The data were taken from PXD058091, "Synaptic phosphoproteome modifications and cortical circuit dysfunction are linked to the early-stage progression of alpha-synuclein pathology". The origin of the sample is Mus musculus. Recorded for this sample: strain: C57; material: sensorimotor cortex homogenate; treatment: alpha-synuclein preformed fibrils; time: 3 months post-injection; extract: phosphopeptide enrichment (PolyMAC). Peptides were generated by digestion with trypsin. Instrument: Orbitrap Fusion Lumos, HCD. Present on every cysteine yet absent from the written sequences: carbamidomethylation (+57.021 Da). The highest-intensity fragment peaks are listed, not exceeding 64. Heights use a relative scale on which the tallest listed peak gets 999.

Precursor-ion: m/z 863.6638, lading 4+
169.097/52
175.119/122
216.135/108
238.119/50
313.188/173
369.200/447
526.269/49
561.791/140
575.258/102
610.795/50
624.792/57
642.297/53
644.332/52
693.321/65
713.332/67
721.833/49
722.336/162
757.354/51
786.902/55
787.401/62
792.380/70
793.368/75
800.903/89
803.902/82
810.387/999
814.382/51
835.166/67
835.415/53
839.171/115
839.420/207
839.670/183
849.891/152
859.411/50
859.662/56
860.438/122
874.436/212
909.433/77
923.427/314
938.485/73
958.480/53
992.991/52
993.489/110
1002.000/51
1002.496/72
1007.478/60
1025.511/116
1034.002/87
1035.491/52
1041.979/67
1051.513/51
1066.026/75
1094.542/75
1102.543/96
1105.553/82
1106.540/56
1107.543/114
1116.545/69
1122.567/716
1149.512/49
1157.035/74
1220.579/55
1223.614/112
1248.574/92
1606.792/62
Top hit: RRS(+79.97)LEPSENVHGAGGAFPASQTPSKPASADGHR (95%)
Calculated mass: 3450.6178 Da; Precursor error: +2.4 ppm; Explained intensity: 84%; Cleavages seen: 18 of 32; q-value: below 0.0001; From protein: Proto-oncogene tyrosine-protein kinase Src (Src, P05480); Taxon: Mus musculus; Order not fixed by the main ion series: R1-E5, P6-N9, G14-A16, P18-A19, S20-Q21, S28-D30, G31-H32
Assignments: 169.097 PA internal, 175.119 y1+, 216.135 SK internal, 313.188 PSK internal, 369.200 y3+, 526.269 b9-H3PO4++, 561.791 y11++, 575.258 b9++, 624.792 b10++, 642.297 y6+, 644.332 b11-H3PO4++, 693.321 b11++, 713.332 y7+, 721.833 b12++, 722.336 b5+, 757.354 b13++, 792.380 y8-H2O+, 793.368 y8-NH3+, 800.903 b16-H3PO4++, 803.902 y16++, 810.387 y8+, 839.171 p-H3PO4++++, 839.420 p-H3PO4++++ isotope, 839.670 p-H3PO4++++ 2nd isotope, 849.891 b16++, 859.411 p-NH3++++, 859.662 p-NH3++++ isotope, 874.436 b17-H3PO4++, 923.427 b17++, 938.485 y9+, 958.480 b19-H3PO4++, 1002.000 b20-H3PO4++, 1002.496 b20-H3PO4++ isotope, 1007.478 b19++, 1025.511 y10+, 1034.002 y22++, 1041.979 b20-H2O++, 1066.026 b21-H3PO4++, 1102.543 y23++, 1116.545 b22-H3PO4++, 1122.567 y11+, 1149.512 b9+, 1157.035 b22-NH3++, 1220.579 a10+, 1223.614 y12+, 1248.574 b10+, 1606.792 y16+